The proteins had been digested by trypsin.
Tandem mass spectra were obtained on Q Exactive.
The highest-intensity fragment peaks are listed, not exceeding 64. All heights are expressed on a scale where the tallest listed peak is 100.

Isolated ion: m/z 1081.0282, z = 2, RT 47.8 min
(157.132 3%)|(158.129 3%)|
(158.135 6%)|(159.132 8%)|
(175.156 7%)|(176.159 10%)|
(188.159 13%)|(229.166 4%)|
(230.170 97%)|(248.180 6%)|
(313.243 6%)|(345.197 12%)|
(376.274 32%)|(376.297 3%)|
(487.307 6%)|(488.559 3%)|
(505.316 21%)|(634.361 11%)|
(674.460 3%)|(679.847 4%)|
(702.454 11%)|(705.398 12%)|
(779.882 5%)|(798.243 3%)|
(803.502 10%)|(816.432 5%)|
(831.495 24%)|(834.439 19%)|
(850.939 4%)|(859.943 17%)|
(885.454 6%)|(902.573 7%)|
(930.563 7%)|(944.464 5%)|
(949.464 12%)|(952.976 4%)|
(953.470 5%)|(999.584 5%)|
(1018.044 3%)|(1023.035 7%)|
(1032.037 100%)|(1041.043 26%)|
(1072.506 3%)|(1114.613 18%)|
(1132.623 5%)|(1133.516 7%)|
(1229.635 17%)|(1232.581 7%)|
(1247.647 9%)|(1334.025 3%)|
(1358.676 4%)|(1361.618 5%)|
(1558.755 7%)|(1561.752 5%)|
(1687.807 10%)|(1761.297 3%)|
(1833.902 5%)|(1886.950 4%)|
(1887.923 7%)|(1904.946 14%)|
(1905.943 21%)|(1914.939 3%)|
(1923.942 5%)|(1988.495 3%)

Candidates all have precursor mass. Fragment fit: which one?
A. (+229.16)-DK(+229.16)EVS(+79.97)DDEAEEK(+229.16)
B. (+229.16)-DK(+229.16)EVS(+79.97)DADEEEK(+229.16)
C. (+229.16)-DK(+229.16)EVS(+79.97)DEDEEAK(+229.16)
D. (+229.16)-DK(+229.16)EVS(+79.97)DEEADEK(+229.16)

(+229.16)-DK(+229.16)EVS(+79.97)DDEAEEK(+229.16), labeled A. Matched b and y ions stand at 10 for A, 8 for B, 7 for C and 7 for D.

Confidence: almost certain
Peak annotations: y1+ = 376.27, y2+ = 505.32, y3+ = 634.36, y4+ = 705.40, y5+ = 834.44, y6+ = 949.46, b1+ = 345.20, b2+ = 702.45, b3+ = 831.50, b4+ = 930.56, y2-H2O+ = 487.31, y5-H2O+ = 816.43, y8-H3PO4+ = 1133.52, y9-H3PO4+ = 1232.58, y10-H3PO4+ = 1361.62, y11-H3PO4++ = 859.94, b5-H3PO4+ = 999.58, b6-H3PO4+ = 1114.61, b7-H3PO4+ = 1229.64, b8-H3PO4+ = 1358.68, b8-H3PO4++ = 679.85, b10-H3PO4+ = 1558.76, b10-H3PO4++ = 779.88, b11-H3PO4+ = 1687.81, a2+ = 674.46, a3+ = 803.50, a4+ = 902.57, p-H3PO4++ = 1032.04, p-NH3++ = 1072.51, intact tag = 230.17